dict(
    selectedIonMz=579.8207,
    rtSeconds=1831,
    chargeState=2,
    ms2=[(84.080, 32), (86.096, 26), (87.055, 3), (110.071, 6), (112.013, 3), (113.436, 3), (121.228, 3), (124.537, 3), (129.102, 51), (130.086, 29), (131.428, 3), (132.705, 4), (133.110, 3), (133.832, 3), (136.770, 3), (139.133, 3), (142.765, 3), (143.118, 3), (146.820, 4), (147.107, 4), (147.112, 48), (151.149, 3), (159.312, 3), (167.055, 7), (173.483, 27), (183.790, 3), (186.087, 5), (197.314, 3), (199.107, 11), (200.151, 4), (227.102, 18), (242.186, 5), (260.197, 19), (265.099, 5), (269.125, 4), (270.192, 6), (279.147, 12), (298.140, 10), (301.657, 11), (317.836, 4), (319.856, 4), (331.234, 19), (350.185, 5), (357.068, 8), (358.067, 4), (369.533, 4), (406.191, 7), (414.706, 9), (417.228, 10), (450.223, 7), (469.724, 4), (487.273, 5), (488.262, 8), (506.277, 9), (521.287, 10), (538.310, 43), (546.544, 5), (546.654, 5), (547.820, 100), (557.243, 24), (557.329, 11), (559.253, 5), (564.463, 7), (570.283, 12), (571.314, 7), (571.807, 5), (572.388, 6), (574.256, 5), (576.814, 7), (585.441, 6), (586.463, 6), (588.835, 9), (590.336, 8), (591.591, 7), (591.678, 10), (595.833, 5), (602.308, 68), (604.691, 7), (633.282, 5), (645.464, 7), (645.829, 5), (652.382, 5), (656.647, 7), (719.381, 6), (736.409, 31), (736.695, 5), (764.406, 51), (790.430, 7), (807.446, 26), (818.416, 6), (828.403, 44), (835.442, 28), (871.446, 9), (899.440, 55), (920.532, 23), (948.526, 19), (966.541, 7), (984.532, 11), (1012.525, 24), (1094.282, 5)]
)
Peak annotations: 147.112 is y1 +K, 260.197 is y2 +L, 331.234 is y3 +A, 557.329 is y5 +PE, 270.192 is b2 +RL, 417.228 is b3 +M(ox), 488.262 is b4 +A, 602.308 is b5 +N, 301.657 is b5++, 350.185 is b6++ +P, 828.403 is b7 +E, 414.706 is b7++, 899.440 is b8 +A, 450.223 is b8++, 1012.525 is b9 +L, 129.102 is y1-H2O, 130.086 is y1-NH3, 242.186 is y2-H2O, 538.310 is b5-CH4SO, 764.406 is b7-CH4SO, 406.191 is b7-NH3++, 835.442 is b8-CH4SO, 948.526 is b9-CH4SO, 871.446 is a8, 984.532 is a9, 547.820 is prec-CH4SO++, 298.140 is int PEA, 84.080 is imm K-NH3, 86.096 is imm L/I, 87.055 is imm N
Plausible peptides: {"RLM(ox)ANPEALK": "99%"}
PTMs: oxidation on M3
Elemental formula: C49H87N15O15S
Bonds covered: 8 of 9
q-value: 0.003
Protein: Guanylate-binding protein 1 (GBP1, P32455)
Residues: 20-29
Taxon: Homo sapiens
Precursor neutral mass: 1157.627 Da
Residues the ladder does not order: R1-L2

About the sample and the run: Origin (species): Homo sapiens. Enzyme: none (no digestion step). Setup: Orbitrap Fusion, HCD.